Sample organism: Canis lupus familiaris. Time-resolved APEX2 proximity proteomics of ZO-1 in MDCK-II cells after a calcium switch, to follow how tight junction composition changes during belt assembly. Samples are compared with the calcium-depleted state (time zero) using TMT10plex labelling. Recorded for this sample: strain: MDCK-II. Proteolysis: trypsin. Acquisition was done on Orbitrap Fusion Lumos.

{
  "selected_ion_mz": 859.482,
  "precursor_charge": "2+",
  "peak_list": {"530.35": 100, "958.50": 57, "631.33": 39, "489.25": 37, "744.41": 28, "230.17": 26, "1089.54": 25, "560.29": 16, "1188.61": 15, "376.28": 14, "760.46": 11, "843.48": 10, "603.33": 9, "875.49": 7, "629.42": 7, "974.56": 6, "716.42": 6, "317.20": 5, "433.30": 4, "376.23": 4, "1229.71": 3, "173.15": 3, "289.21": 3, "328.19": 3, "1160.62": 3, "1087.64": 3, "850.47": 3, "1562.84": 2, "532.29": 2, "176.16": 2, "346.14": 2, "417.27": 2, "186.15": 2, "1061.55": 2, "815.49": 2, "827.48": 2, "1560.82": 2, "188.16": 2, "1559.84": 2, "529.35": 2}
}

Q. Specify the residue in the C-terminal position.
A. Lysine [K].

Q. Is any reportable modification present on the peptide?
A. Reportable modification: yes; a TMT 6/10/11-plex tag on the N-terminus and a TMT 6/10/11-plex tag on K13.

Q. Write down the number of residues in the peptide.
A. Residue count: 13.

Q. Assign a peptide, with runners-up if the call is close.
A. (tmt)-SGDAAIVDMVPGK(tmt) - highly likely, 90%

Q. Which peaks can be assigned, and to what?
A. 376.28 is y1+, 433.30 is y2+, 530.35 is y3+, 629.42 is y4+, 760.46 is y5+, 875.49 is y6+, 974.56 is y7+, 1087.64 is y8+, 1229.71 is y10+, 317.20 is b1+, 489.25 is b3+, 560.29 is b4+, 631.33 is b5+, 744.41 is b6+, 843.48 is b7+, 958.50 is b8+, 1089.54 is b9+, 1188.61 is b10+, 289.21 is a1+, 532.29 is a4+, 603.33 is a5+, 716.42 is a6+, 815.49 is a7+, 1061.55 is a9+, 1160.62 is a10+, 850.47 is precursor-H2O++, 328.19 is IVD internal, 346.14 is VDM internal, 230.17 is tag ion

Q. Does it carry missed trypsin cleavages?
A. None present.